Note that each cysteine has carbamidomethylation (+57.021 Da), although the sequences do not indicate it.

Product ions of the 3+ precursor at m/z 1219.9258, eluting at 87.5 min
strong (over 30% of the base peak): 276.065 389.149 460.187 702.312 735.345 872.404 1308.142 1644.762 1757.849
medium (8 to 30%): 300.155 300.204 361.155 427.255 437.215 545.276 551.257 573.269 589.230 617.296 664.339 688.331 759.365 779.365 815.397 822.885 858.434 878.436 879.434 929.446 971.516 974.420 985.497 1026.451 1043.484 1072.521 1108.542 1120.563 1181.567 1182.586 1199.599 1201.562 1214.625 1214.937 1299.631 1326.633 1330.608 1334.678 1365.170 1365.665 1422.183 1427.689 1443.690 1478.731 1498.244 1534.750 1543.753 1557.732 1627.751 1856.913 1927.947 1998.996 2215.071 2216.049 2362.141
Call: CDIALELNNPGVFSEAAVISNLEESIHGCNSVAK (0.99)
Chemical formula: C155H249N43O55S2 | Precursor mass error: +2.9 ppm | Observed mass: 3656.756 Da | Residues the ladder does not order: C1-D2, P10-V12, S14-E15, G28-N30, S31-K34
Annotation:
  276.065 b2
  300.155 int DIA
  361.155 a3
  389.149 b3
  427.255 int IALE
  460.187 b4
  545.276 a5
  573.269 b5
  617.296 int PGVFSE
  702.312 b6
  735.345 y7
  779.365 y14^2
  815.397 b7
  822.885 y15^2
  872.404 y8
  879.434 y16^2
  929.446 b8
  985.497 y9
  1026.451 b9-17
  1043.484 b9
  1072.521 y10
  1181.567 y22^2
  1201.562 y11
  1299.631 y25-17^2
  1308.142 y25^2
  1330.608 y12
  1365.170 y26^2
  1365.665 y26^2+i
  1422.183 y27^2
  1443.690 b13
  1478.731 y28^2
  1534.750 y29-17^2
  1557.732 y14
  1627.751 b30^2
  1644.762 y15
  1757.849 y16
  1856.913 y17
  1927.947 y18
  1998.996 y19
  2215.071 b21
  2362.141 y22

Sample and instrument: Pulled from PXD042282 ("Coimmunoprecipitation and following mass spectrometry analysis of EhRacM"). Organism(s): Entamoeba histolytica HM-1:IMSS. Conditions of this sample: strain: HM-1:IMSS; material: trophozoites; genotype: empty vector (pEhEx-HA mock); treatment: DSP crosslinking; medium: BIS medium; extract: anti-HA co-immunoprecipitation eluate. Enzyme: trypsin. MS instrument: Orbitrap Fusion Lumos.